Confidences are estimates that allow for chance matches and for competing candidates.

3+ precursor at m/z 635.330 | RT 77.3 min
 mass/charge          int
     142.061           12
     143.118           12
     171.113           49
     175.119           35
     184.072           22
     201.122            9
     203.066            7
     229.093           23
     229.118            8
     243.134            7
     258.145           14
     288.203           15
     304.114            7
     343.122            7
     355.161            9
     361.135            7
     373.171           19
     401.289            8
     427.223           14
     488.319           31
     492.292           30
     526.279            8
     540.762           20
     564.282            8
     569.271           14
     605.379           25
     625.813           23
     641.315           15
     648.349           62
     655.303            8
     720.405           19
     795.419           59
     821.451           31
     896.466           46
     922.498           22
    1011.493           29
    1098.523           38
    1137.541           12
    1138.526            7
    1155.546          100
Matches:
  [Carbamidomethyl]-GNPTVEVDLTTDLGLFR (fair)
Neutral mass: 1902.968 Da
Marked peaks:
mz,ion
175.119,y1
229.093,b2
492.292,y4
605.379,y5
641.315,int(PTVEVD)
655.303,b6
720.405,y6
821.451,y7
922.498,y8

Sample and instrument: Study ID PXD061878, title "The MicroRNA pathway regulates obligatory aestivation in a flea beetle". The sample analysed here came from Psylliodes chrysocephalus. The sample: material: whole body, adult females (pool of 4). Peptides were generated by digestion with trypsin. Fragmentation: HCD; instrument: Q Exactive.